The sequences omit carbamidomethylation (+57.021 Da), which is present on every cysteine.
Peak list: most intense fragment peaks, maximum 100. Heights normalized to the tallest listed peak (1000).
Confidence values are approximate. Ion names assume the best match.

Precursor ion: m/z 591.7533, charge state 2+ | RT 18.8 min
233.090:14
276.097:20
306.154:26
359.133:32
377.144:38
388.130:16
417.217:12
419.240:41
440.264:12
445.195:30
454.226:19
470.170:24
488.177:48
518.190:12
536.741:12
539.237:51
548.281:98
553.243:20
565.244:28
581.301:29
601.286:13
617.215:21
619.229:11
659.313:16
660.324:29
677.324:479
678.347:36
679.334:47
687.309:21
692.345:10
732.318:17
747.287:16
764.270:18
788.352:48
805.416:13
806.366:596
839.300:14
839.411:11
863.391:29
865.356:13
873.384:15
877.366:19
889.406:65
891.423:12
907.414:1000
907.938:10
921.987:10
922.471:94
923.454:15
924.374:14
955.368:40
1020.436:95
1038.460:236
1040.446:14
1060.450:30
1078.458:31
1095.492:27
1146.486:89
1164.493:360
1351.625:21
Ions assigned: 306.154 (y2 +MR); 419.240 (y3 +L); 548.281 (y4 +E); 677.324 (y5 +E); 806.366 (y6 +E); 907.414 (y7 +T); 1038.460 (y8 +M); 1095.492 (y9 +G); 276.097 (b3 +SGM); 377.144 (b4 +T); 764.270 (b7 +EEE); 877.366 (b8 +L); 659.313 (y5-H2O); 788.352 (y6-H2O); 889.406 (y7-H2O); 1020.436 (y8-H2O); 1078.458 (y9-NH3); 539.237 (y9-H2O^2); 359.133 (b4-H2O); 488.177 (b5-H2O); 617.215 (b6-H2O); 388.130 (internal EEE)
Peptide call: SGMTEEELMR
Reliability: very strong, 99%
Close rivals: none
Calculated mass: 1181.5057 Da; Precursor error: -11.5 ppm; Matched intensity: 71%; Bonds covered: 8 of 9; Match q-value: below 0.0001; Protein: NCT transcriptional regulatory complex subunit B (PDIGIT_LOCUS13743, A0A9W4XR45); Precursor neutral mass: 1181.492 Da; Order not shown by the fragments: M9-R10

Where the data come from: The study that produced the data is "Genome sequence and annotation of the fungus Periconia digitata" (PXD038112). The sample was taken from Periconia digitata. Conditions of this sample: strain: Y3 (CNCM I-4278); material: mycelium. Cleaved with trypsin. The experiment used timsTOF Pro as its mass spectrometer.